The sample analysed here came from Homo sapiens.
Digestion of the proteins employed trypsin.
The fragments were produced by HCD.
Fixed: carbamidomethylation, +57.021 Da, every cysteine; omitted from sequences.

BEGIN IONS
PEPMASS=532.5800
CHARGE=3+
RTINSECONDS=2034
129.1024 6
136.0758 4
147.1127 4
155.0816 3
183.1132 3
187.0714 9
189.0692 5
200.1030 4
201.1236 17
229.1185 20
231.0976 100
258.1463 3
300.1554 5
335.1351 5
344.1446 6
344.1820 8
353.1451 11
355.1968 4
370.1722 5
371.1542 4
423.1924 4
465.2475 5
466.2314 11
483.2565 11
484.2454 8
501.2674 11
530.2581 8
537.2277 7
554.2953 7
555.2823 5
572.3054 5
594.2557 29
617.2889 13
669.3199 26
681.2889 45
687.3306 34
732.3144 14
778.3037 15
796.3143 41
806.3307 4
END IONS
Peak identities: {"147.1127": "y1 +K", "423.1924": "y3 +M(ox)E", "594.2557": "y5 +GN", "681.2889": "y6 +S", "796.3143": "y7 +D", "200.1030": "b2 +QA", "501.2674": "b5 +STL", "572.3054": "b6 +A", "687.3306": "b7 +D", "129.1024": "y1-H2O", "258.1463": "y2-H2O", "530.2581": "y5-CH4SO", "617.2889": "y6-CH4SO", "732.3144": "y7-CH4SO", "778.3037": "y7-H2O", "370.1722": "b4-H2O", "371.1542": "b4-NH3", "483.2565": "b5-H2O", "484.2454": "b5-NH3", "554.2953": "b6-H2O", "555.2823": "b6-NH3", "669.3199": "b7-H2O", "187.0714": "int AD", "201.1236": "int DL-CO", "229.1185": "int DL", "300.1554": "int LAD", "344.1446": "int DLD"}
Possible peptides:
1. QASTLADLDSGNM(ox)EK 99%
Modified residues: oxidation on M13; Elemental formula: C63H106N18O28S; Theoretical neutral mass: 1594.7145 Da; Precursor error: +2.3 ppm; Intensity explained: 68%; Protein: Dynein axonemal intermediate chain 7 (DNAI7, Q6TDU7); Protein positions: 190-204; Organism: Homo sapiens